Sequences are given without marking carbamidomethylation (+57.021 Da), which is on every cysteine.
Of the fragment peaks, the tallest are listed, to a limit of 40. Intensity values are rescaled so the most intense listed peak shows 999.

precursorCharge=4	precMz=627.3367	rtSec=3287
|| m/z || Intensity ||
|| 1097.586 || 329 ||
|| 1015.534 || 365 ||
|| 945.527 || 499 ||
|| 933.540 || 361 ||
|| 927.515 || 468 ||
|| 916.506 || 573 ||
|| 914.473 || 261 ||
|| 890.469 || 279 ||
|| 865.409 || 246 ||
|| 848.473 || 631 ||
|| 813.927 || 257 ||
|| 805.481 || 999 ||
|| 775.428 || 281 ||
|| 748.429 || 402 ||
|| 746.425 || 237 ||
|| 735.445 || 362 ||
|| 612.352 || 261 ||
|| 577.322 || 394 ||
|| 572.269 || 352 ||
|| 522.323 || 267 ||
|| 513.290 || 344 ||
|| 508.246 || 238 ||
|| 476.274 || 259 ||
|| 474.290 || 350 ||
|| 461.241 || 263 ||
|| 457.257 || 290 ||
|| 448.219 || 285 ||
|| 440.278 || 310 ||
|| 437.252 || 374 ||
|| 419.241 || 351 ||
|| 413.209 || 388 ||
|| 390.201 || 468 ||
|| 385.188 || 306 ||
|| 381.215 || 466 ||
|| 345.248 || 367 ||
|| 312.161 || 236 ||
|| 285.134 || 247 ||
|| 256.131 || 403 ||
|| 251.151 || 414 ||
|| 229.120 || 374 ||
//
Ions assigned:
476.274  y4
577.322  y5 +T
848.473  y8 +TGL
945.527  y9 +P
229.120  b2 +VE
927.515  y9-H2O
ID: VETGMIKPGMVVTFAPTGLTTEVK, toss-up
Neutral mass: 2505.318 Da

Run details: The sample material stems from Arabidopsis thaliana. Recorded for this sample: extract: IgG bead affinity purification, in-gel tryptic digest. The proteins had been digested by trypsin. Measured on maXis.